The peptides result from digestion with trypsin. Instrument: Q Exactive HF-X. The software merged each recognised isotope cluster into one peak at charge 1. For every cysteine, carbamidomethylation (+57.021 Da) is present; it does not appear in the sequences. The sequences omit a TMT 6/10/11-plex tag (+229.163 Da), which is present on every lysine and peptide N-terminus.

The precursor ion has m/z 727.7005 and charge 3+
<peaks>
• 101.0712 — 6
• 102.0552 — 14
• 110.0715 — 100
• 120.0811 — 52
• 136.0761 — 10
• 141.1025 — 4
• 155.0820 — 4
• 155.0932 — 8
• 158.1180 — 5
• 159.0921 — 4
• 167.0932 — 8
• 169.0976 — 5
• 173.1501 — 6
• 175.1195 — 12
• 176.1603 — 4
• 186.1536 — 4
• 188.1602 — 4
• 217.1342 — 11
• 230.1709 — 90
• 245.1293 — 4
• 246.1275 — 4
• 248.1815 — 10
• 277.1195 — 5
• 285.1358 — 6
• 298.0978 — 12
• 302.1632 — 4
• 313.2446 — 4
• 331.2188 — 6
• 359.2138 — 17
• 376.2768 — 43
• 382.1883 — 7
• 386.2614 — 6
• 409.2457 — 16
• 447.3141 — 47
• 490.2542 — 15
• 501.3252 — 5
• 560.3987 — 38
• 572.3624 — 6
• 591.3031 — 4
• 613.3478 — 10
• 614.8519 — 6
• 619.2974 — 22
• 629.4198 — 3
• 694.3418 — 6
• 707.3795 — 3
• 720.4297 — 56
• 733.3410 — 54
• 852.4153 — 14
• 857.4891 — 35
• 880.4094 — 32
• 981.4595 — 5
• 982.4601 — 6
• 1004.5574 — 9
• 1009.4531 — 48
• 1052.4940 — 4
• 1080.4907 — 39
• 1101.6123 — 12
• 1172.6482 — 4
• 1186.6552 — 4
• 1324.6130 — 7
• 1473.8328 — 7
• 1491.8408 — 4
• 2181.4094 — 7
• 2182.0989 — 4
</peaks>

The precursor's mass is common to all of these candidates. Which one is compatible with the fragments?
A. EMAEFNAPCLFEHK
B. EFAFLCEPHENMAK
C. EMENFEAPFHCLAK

C. The number of matched b and y ions is 3 for A, 3 for B and 16 for C.

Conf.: secure, 99%
Matched peaks: 102.0552 is E immonium, 110.0715 is H immonium, 120.0811 is F immonium, 141.1025 is internal AP-28, 169.0976 is internal AP, 217.1342 is internal PF-28, 230.1709 is whole tag, 245.1293 is internal PF, 277.1195 is internal FE, 285.1358 is internal FH, 298.0978 is internal HC, 331.2188 is a1, 359.2138 is b1, 376.2768 is y1, 382.1883 is internal PFH, 447.3141 is y2, 490.2542 is b2, 560.3987 is y3, 591.3031 is a3, 619.2974 is b3, 720.4297 is y4, 733.3410 is b4, 852.4153 is a5, 857.4891 is y5, 880.4094 is b5, 981.4595 is a6, 982.4601 is a6 13C, 1004.5574 is y6, 1009.4531 is b6, 1052.4940 is a7, 1080.4907 is b7, 1101.6123 is y7, 1172.6482 is y8, 1324.6130 is b9